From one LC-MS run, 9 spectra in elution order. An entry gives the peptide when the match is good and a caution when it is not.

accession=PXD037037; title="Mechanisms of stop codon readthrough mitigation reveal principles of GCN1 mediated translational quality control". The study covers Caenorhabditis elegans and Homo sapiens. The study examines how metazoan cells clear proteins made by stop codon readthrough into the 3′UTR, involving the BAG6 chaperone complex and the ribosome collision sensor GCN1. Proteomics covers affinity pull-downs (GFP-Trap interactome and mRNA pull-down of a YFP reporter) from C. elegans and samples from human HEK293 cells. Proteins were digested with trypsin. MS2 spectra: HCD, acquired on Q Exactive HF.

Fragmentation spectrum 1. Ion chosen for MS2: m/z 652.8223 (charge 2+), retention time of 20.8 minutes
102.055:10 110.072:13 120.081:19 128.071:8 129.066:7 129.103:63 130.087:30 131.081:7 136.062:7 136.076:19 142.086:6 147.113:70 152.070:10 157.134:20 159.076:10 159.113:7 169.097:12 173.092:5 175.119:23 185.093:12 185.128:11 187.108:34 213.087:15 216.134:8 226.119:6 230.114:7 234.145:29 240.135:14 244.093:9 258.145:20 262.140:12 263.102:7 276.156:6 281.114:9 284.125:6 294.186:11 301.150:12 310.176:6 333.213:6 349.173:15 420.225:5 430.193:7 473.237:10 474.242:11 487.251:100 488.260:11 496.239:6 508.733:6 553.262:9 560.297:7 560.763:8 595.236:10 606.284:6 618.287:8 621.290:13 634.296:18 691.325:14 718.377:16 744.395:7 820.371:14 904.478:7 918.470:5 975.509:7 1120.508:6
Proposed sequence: ALNK[Carboxymethyl]EGGEDVSK
Est. probability: 75%
Interpreted peaks:
- y1, 147.113
- y1-H2O, 129.103
- y1-NH3, 130.087
- y2, 234.145
- a2, 157.134
- y6, 634.296
- y8, 820.371
- y7, 691.325
- b2, 185.128
- imm E, 102.055
- int. EGG, 244.093
- y10(2+), 560.763
- y2-H2O, 216.134
- int. NK[Carboxymethyl]E, 430.193
- y3, 333.213
- y10, 1120.508

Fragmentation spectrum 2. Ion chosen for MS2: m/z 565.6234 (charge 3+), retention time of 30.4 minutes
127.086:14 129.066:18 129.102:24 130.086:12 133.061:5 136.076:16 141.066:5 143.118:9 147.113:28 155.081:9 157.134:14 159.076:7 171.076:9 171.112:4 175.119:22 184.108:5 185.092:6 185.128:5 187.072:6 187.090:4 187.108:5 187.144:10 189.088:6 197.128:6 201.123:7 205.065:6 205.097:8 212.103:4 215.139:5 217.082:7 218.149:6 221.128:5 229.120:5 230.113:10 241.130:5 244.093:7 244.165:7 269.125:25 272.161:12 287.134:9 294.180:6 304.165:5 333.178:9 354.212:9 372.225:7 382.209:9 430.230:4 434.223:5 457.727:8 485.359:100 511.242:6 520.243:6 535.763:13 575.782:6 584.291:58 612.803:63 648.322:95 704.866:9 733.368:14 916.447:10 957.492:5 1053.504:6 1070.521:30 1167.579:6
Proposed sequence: GATGIAGPP[Oxidation]GERGPQGEK
Est. probability: 50%
Runners-up: GATGIAGPPGERGP[Oxidation]QGEK (20%)
These differ only in where the modification sits.
Interpreted peaks (top candidate):
- y13(2+), 648.322
- y12(2+), 612.803
- y11(2+), 584.291
- y10, 1070.521
- y1, 147.113
- b4-H2O, 269.125
- y1-H2O, 129.102
- b2, 129.066
- y15(2+), 733.368
- int. GP-CO, 127.086
- int. IA-CO, 157.134
- y10(2+), 535.763
- y1-NH3, 130.086
- int. TGI, 272.161
- b3, 230.113
- int. P[Oxidation]G, 171.076
- y3, 333.178
- b5-H2O, 382.209
- b4, 287.134
- int. GI-CO, 143.118
- y14(2+), 704.866
- int. GP, 155.081
- int. TG, 159.076
- int. GE, 187.072
- y11-NH3(2+), 575.782
- y11, 1167.579
- y10-NH3, 1053.504
- int. TG-H2O, 141.066
- int. IA, 185.128
- int. GI, 171.112
- b3-H2O, 212.103

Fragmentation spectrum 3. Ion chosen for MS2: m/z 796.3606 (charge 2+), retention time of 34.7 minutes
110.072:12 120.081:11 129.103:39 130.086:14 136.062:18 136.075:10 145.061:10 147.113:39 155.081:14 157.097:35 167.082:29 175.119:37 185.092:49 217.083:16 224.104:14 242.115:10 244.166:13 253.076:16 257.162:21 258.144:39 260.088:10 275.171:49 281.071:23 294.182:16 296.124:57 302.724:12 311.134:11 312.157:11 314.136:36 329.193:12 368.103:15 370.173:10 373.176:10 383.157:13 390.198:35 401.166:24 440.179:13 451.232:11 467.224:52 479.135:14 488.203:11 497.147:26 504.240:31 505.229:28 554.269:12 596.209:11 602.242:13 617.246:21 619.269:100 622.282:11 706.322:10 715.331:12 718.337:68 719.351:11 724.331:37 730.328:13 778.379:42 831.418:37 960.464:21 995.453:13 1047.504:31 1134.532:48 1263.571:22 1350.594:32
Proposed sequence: GSPSESSEIVNN[Deamidated]DQK
Est. probability: 60%
Runners-up: GSPSESSEIVN[Deamidated]NDQK (35%)
These differ only in where the modification sits.
Interpreted peaks (top candidate):
- y5, 619.269
- y6, 718.337
- int. PSE-H2O, 296.124
- y2, 275.171
- int. SP, 185.092
- y10, 1134.532
- y1, 147.113
- y1-H2O, 129.103
- y2-NH3, 258.144
- y13(2+), 724.331
- y7, 831.418
- int. PSE, 314.136
- int. SP-CO, 157.097
- y3, 390.198
- y12, 1350.594
- y9, 1047.504
- int. SP-H2O, 167.082
- y4, 505.229
- int. SPSE, 401.166
- y11, 1263.571
- y2-H2O, 257.162
- int. PSESSE, 617.246
- y8, 960.464
- int. SE, 217.083
- b3-H2O, 224.104
- y1-NH3, 130.086
- y5-NH3, 602.242
- b5-H2O, 440.179
- y13-H2O(2+), 715.331
- y4-NH3, 488.203
- b4-H2O, 311.134
- b3, 242.115
- b2, 145.061
- y3-NH3, 373.176

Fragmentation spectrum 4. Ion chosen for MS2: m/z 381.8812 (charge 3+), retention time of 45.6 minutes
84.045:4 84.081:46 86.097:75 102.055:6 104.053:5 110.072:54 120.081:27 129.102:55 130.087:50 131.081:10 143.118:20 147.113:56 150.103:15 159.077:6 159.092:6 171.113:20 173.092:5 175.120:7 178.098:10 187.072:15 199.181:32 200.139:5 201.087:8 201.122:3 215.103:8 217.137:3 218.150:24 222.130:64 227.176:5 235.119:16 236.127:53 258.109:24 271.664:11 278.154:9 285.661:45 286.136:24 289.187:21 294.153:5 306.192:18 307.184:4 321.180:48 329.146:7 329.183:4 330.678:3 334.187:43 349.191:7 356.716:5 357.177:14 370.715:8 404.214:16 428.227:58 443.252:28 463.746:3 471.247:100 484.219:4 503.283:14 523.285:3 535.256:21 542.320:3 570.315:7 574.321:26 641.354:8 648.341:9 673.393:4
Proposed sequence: none found

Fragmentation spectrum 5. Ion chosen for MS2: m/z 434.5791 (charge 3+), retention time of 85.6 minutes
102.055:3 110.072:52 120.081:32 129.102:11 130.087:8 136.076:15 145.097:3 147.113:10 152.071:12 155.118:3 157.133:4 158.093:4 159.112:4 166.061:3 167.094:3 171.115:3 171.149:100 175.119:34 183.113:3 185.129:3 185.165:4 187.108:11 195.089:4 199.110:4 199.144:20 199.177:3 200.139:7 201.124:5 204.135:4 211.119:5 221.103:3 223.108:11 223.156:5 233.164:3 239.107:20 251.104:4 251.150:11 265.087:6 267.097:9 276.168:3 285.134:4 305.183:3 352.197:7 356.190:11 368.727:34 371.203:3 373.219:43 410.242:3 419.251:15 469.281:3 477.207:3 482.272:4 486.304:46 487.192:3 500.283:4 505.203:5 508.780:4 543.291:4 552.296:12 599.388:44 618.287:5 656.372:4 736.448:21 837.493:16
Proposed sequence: no peptide assigned

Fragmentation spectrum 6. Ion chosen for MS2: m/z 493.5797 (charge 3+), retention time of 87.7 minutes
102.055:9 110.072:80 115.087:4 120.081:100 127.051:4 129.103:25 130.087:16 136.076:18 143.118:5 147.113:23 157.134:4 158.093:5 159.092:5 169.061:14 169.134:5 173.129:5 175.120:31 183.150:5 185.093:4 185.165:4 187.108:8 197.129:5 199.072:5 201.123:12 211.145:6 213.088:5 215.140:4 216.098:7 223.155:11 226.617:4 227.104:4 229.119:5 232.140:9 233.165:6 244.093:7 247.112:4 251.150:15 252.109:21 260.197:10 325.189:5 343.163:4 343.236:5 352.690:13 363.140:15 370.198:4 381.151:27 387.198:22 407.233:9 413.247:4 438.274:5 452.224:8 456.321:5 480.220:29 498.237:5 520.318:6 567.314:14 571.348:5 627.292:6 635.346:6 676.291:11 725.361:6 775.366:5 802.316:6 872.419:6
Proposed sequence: HNEVFNTDIM[Oxidation]LK picked at isotope +2
Est. probability: 99%
Modifications: oxidation on M10 | Explained intensity: 59%
Interpreted peaks:
- imm F, 120.081
- imm H, 110.072
- b4, 480.220
- b3, 381.151
- y1-H2O, 129.103
- y1, 147.113
- b2, 252.109
- y1-NH3, 130.087
- b3-H2O, 363.140
- int. EV-CO, 201.123
- y2, 260.197
- imm E, 102.055
- y3, 407.233
- a4, 452.224
- int. NT, 216.098
- int. NE, 244.093
- y4, 520.318
- y5, 635.346
- b5, 627.292
- y5-CH4SO, 571.348
- y4-CH4SO, 456.321
- y3-CH4SO, 343.236
- int. EV, 229.119
- int. NEV, 343.163

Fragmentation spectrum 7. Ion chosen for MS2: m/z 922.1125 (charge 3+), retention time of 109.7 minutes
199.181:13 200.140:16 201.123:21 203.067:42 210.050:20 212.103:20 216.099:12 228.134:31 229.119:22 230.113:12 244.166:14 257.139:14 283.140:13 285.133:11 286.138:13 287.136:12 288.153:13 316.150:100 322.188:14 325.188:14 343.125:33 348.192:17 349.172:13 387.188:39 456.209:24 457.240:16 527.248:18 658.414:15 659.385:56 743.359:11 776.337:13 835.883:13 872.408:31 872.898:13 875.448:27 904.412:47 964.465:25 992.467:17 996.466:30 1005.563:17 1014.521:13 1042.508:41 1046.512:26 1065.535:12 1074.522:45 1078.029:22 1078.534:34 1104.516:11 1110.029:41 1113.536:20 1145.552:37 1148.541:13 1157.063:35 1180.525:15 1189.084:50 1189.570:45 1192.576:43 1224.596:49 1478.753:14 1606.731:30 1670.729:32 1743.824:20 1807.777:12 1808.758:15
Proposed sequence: SDIASAAGVALHGQNM[Oxidation]YWTDNRLEK picked at isotope +1
Est. probability: 85%
Runners-up: SDIASAAGVALHGQNMYW[Oxidation]TDNRLEK picked at isotope +1 (15%)
These differ only in where the modification sits.
Modifications: oxidation on M16 | Explained intensity: 54%
Interpreted peaks (top candidate):
- b3, 316.150
- y5, 659.385
- y21(2+), 1189.084
- y9, 1224.596
- y14(2+), 904.412
- y18(2+), 1074.522
- b2, 203.067
- y19(2+), 1110.029
- b4, 387.188
- y20(2+), 1145.552
- y13, 1670.729
- y14-CH4SO(2+), 872.408
- int. AGV, 228.134
- y16(2+), 996.466
- y7, 875.448
- b5-H2O, 456.209
- int. DI, 229.119
- int. DI-CO, 201.123
- int. ASA-H2O, 212.103
- y14-CH4SO, 1743.824
- b6-H2O, 527.248
- int. ALH, 322.188
- a3, 288.153
- y13(2+), 835.883
- int. ASA, 230.113
- int. SAAG, 287.136

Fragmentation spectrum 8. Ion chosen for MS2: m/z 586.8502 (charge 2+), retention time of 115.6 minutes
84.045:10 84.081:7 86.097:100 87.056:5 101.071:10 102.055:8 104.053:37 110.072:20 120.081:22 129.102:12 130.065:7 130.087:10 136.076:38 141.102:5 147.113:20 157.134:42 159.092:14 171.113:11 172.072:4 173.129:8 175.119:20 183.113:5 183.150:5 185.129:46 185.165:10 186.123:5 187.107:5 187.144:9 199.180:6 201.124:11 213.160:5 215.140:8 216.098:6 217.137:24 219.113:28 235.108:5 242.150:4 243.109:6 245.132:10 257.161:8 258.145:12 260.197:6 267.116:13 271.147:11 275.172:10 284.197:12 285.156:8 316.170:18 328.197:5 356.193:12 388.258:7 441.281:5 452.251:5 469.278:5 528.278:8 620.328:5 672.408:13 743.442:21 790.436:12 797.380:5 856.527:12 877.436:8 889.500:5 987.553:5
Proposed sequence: ALMLAGNLIQK picked at isotope +1
Est. probability: 99%
Modifications: none | Explained intensity: 57%
Interpreted peaks:
- imm L/I, 86.097
- b2, 185.129
- a2, 157.134
- imm M, 104.053
- int. LM-CO, 217.137
- y7, 743.442
- y1, 147.113
- b3, 316.170
- y6, 672.408
- y8, 856.527
- y2-NH3, 258.145
- y1-H2O, 129.102
- int. LAGN, 356.193
- imm Q, 101.071
- int. LM, 245.132
- y1-NH3, 130.087
- y2, 275.172
- imm Q-NH3, 84.045
- int. GNL, 285.156
- y2-H2O, 257.161
- imm K-NH3, 84.081
- y3, 388.258
- int. AGN, 243.109
- imm N, 87.056
- int. NLIQ, 469.278
- int. GN, 172.072
- int. IQ, 242.150

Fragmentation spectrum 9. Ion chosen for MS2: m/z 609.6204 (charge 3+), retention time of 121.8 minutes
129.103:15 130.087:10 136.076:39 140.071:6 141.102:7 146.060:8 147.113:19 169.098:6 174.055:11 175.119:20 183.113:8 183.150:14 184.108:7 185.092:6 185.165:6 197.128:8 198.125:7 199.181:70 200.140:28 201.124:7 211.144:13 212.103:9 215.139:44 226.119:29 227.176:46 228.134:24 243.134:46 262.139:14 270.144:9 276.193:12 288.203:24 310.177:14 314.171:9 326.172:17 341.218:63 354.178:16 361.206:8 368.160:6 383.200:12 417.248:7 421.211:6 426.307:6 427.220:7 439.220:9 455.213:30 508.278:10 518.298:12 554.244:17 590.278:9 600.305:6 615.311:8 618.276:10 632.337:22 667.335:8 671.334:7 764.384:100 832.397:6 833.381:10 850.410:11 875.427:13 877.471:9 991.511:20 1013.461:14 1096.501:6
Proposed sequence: LEAPQQM[Oxidation]YW[Dioxidation]NTELR
Est. probability: 85%
Runners-up: LEAP[Oxidation]QQMYW[Dioxidation]NTELR (5%)
These differ only in where the modification sits.
Modifications: oxidation on M7 and dioxidation on W9 | Explained intensity: 28%
Interpreted peaks (top candidate):
- b2, 243.134
- a2, 215.139
- imm Y, 136.076
- y2, 288.203
- y5, 632.337
- y1, 175.119
- int. PQQ, 354.178
- y7, 1013.461
- y4, 518.298
- y6, 850.410
- y6-NH3, 833.381
- b3, 314.171
- y5-NH3, 615.311
- b6, 667.335
- y3, 417.248
- y8-CH4SO, 1096.501
- y6-H2O, 832.397